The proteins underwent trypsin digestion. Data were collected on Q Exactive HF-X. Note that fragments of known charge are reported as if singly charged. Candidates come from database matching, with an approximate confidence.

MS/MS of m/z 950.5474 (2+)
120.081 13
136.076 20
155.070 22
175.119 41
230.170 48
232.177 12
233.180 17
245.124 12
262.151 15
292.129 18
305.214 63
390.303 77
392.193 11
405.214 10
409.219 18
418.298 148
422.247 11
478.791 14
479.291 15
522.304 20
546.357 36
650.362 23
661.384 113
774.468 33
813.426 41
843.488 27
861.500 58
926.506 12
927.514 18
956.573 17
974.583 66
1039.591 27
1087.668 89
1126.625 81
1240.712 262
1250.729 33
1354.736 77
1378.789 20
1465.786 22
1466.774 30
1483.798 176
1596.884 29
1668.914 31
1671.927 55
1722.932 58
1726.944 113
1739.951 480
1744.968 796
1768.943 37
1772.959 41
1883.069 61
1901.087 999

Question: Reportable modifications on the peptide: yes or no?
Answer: Yes; a TMTpro tag on the N-terminus.

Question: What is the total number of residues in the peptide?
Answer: The peptide is 13 residues long.

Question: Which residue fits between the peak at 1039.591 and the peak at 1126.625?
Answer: The residue matching the gap of 87.034 is serine (S), residue mass 87.032.

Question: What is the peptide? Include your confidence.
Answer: (tmtpro)-IQDLSLLYQLFSR, 99%

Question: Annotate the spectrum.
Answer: y1 (175.119), y2 (262.151), y3 (409.219), y4 (522.304), y5 (650.362), y6 (813.426), y7 (926.506), y8 (1039.591), y9 (1126.625), y11 (1354.736), b1 (418.298), b2 (546.357), b3 (661.384), b4 (774.468), b5 (861.500), b6 (974.583), b7 (1087.668), b8 (1250.729), b9 (1378.789), y2-NH3 (245.124), y3-NH3 (392.193), b5-H2O (843.488), b6-H2O (956.573), a1 (390.303), int LYQ (405.214), immonium F (120.081), immonium Y (136.076), intact tag (305.214)

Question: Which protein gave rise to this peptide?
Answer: Cullin-4B (CUL4B, A0A9F2R4H9), residues 465 to 477.

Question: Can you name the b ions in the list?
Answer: b1, b2, b3, b4, b5, b6, b7, b8 and b9.